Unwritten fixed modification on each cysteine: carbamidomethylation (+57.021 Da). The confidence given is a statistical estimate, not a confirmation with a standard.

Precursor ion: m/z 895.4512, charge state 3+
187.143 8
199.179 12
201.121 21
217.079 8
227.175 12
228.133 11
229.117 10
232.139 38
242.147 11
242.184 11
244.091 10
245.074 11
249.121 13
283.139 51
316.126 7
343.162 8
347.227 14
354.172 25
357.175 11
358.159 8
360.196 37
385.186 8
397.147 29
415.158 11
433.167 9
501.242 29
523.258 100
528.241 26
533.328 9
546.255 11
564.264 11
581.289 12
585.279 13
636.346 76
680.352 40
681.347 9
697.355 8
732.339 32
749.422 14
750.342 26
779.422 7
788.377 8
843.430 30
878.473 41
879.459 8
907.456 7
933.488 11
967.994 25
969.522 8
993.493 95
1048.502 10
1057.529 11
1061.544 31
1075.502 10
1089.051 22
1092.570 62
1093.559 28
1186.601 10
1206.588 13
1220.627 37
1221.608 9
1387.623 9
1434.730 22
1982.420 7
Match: EFSSLWPGQAFTLQVDEILYQGR
Conf.: 99%
Chemical formula: C124H182N30O37; Mass error: +1.3 ppm; Intensity explained: 64%; Bonds covered: 12 of 22; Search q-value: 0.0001; Neutral mass: 2683.332 Da
Explained peaks: internal IL-CO at 199.179; internal SL at 201.121; internal DE-CO at 217.079; internal IL at 227.175; internal QV at 228.133; y2+ at 232.139; internal LQ at 242.147; internal DE at 245.074; a2+ at 249.121; internal PGQ at 283.139; internal PGQA at 354.172; internal DEI at 358.159; y3+ at 360.196; b4-H2O+ at 433.167; internal PGQAF at 501.242; y4+ at 523.258; b5-H2O+ at 546.255; b5+ at 564.264; y5+ at 636.346; b6-H2O+ at 732.339; y6+ at 749.422; b6+ at 750.342; y7+ at 878.473; y17++ at 967.994; y8+ at 993.493; y9+ at 1092.570; y10+ at 1220.627; y12+ at 1434.730

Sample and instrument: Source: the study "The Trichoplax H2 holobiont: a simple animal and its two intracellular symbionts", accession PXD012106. The sample is from Trichoplax sp. H2. Experimental condition: material: whole animals. The proteins had been digested by trypsin. Which instrument and fragmentation? Q Exactive and HCD.